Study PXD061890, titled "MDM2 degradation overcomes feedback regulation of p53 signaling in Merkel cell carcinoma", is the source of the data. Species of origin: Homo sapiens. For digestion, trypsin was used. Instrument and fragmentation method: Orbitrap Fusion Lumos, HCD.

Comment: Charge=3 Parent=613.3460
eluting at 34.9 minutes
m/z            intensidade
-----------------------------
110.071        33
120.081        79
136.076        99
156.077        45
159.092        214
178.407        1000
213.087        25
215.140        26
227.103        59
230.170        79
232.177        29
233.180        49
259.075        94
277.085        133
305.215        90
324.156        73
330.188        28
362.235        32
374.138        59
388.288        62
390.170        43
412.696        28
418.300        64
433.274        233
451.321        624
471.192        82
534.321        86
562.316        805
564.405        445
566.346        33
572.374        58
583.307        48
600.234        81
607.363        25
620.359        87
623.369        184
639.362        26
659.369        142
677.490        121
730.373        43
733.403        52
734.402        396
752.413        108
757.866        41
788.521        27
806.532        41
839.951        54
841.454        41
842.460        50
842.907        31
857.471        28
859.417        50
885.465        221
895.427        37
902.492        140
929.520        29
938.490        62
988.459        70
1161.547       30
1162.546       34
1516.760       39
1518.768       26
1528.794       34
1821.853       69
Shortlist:
1) [TMTpro]-QEPPEM[Oxidation]ELLK[TMTpro] 0.99
PTMs: a TMTpro tag on the N-terminus, oxidation on M6 and a TMTpro tag on K10; Theoretical neutral mass: 1837.0152 Da; Source protein: Trafficking protein particle complex subunit 8 (TRAPPC8, Q9Y2L5); Observed mass: 1837.016 Da
Assignments:
m/z 562.316: b2
m/z 451.321: y1
m/z 564.405: y2
m/z 433.274: b1
m/z 885.465: b5
m/z 659.369: b3
m/z 677.490: y3
m/z 305.215: intact tag
m/z 534.321: a2
m/z 471.192: internal PPEM[Oxidation]
m/z 600.234: internal PPEM[Oxidation]E
m/z 324.156: internal EPP
m/z 374.138: internal PEM[Oxidation]
m/z 390.170: internal M[Oxidation]EL
m/z 806.532: y4
m/z 1162.546: b7 iso1
m/z 1161.547: b7
m/z 857.471: a5
m/z 788.521: y4-H2O
Likely also present: [TMTpro]-LSDNPAWEGDK[TMTpro], charge 3, m/z 614.00; its peaks: y2 566.346, b3 620.359, y3 623.369, b4 734.402, y4 752.413, b6 902.492, y5 938.490